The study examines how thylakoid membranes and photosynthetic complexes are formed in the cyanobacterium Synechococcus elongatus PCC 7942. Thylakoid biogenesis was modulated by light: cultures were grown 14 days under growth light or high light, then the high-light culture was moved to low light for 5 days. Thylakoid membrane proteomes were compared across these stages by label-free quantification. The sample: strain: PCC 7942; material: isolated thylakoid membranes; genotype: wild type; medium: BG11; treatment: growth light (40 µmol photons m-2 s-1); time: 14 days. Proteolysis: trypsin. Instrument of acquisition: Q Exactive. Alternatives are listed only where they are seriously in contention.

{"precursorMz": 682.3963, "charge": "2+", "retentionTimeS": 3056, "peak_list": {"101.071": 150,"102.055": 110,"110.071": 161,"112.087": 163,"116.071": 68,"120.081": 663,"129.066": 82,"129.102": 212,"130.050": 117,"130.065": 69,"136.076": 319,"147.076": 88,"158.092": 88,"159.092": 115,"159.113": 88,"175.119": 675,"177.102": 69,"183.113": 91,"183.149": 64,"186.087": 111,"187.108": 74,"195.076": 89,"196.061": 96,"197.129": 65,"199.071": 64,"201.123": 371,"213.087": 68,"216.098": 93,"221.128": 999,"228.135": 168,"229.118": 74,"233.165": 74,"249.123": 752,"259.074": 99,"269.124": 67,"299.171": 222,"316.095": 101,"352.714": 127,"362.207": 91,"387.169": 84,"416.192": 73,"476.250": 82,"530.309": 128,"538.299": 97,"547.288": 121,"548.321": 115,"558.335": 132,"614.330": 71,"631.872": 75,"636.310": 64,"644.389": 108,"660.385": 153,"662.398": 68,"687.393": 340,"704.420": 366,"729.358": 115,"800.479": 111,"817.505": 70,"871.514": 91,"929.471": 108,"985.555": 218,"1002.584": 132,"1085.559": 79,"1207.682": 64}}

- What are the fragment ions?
  - 221.128: a2
- 249.123: b2
- 175.119: y1
- 120.081: Imm-F
- 704.420: y5
- 687.393: y5-NH3
- 136.076: Imm-Y
- 299.171: int(INA)
- 985.555: y8-NH3
- 228.135: int(IN)
- 112.087: Imm-R-NH3
- 558.335: y9++
- 1002.584: y8
- 530.309: int(PIYR)
- 352.714: y5++
- 547.288: b5
- 186.087: int(NA)
- 800.479: y6-NH3
- 362.207: b3
- 871.514: y7-NH3
- 158.092: y1-NH3
- 476.250: b4
- 631.872: y10++
- 817.505: y6

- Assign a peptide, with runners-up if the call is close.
  TFINALPIYRR
Posterior probability: 0.99
Alternatives: -

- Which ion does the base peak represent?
  The identity of the m/z 221.128 peak is a2: the first 2 residues (TF), charge 1+, minus CO.